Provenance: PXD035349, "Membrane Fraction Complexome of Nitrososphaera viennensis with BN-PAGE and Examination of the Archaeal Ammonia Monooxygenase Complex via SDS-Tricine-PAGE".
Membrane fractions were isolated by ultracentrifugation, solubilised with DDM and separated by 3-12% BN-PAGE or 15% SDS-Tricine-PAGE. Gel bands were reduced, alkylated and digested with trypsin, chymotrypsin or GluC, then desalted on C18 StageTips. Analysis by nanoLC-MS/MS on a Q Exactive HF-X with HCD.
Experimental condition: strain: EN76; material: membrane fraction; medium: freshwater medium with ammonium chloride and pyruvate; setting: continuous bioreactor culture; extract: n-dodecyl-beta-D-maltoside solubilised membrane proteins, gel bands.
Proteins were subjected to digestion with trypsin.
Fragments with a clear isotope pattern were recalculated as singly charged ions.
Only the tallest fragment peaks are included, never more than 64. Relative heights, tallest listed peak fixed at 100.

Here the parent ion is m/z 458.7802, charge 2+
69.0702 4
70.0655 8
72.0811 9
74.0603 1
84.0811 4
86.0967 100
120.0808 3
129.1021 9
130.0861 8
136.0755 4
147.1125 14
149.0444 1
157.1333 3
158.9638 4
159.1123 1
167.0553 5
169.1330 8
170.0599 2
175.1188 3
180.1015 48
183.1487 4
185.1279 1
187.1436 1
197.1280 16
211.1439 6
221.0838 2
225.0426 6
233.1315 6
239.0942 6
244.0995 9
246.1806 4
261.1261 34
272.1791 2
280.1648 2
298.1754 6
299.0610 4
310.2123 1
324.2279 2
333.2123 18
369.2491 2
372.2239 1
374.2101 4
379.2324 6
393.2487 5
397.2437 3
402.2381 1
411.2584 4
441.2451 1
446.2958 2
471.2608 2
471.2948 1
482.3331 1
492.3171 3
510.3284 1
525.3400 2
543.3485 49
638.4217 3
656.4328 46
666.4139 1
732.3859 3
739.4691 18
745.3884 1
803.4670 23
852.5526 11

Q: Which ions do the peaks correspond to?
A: 147.1125 y1 +K; 246.1806 y2 +V; 333.2123 y3 +S; 446.2958 y4 +I; 543.3485 y5 +P; 272.1791 y5^2; 656.4328 y6 +L; 803.4670 y7 +M[Oxidation]; 402.2381 y7^2; 261.1261 b2 +IM[Oxidation]; 374.2101 b3 +L; 471.2608 b4 +P; 129.1021 y1-H2O; 130.0861 y1-NH3; 525.3400 y5-H2O; 638.4217 y6-H2O; 739.4691 y7-CH4SO; 197.1280 b2-CH4SO; 310.2123 b3-CH4SO; 233.1315 a2; 183.1487 internal LP-CO; 211.1439 internal LP; 280.1648 internal PIS-H2O; 298.1754 internal PIS; 324.2279 internal LPI; 397.2437 internal PISV; 411.2584 internal LPIS; 70.0655 immonium P; 72.0811 immonium V; 84.0811 immonium K-NH3; 86.0967 immonium L/I

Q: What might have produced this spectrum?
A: IM[Oxidation]LPISVK
P(correct): 0.99